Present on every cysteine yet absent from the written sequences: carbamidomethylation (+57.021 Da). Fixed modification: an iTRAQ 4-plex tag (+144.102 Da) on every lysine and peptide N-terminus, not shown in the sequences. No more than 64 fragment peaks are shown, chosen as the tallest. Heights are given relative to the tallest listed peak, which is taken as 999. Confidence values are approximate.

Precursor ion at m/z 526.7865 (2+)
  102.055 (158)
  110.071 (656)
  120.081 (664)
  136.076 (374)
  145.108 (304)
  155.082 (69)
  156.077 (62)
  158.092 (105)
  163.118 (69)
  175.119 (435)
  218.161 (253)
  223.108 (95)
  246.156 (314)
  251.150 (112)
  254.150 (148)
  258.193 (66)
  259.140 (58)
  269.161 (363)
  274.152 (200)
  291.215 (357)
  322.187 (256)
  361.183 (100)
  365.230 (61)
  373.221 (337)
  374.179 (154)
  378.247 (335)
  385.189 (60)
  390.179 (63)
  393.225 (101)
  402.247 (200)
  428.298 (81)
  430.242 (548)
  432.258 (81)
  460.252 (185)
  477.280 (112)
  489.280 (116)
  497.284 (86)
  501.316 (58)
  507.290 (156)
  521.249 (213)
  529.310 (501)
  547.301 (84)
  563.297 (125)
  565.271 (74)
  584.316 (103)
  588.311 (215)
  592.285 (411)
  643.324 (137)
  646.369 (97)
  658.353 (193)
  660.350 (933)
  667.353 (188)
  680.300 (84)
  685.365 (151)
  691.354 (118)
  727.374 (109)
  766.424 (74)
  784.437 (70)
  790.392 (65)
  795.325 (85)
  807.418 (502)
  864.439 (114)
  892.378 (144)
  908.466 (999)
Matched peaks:
y1	175.119
y5	563.297
y6	660.350
y7	807.418
b1	246.156
b2	393.225
b4	547.301
b5	646.369
y1-NH3	158.092
y2-NH3	259.140
y3-NH3	390.179
y6-NH3	643.324
y7-NH3	790.392
a1	218.161
a2	365.230
int. PGV	254.150
int. PGVM	385.189
immonium F	120.081
tag ion	145.108
Potential peptides:
* TFPGVMTR - very high
Mods: only the fixed ones
Formula: C44[13C]3H77N12[15N]O12S
Theoretical neutral mass: 1051.5606 Da
Matched intensity: 33%
Backbone bonds with an ion: 6 of 7
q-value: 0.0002
From protein: Probable isocitrate dehydrogenase [NAD] gamma 2, mitochondrial (Q8BPC6)
Protein positions: 147-154
Protein's organism: Mus musculus
Observed mass: 1051.558 Da
Stretches of unproven order: M6-T7

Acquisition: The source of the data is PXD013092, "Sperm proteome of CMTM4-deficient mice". Organism: Mus musculus. Experimental condition: material: sperm; itraq mix: Cmtm4 knockout and wild type. The digestion used trypsin. Spectra were acquired on Q Exactive.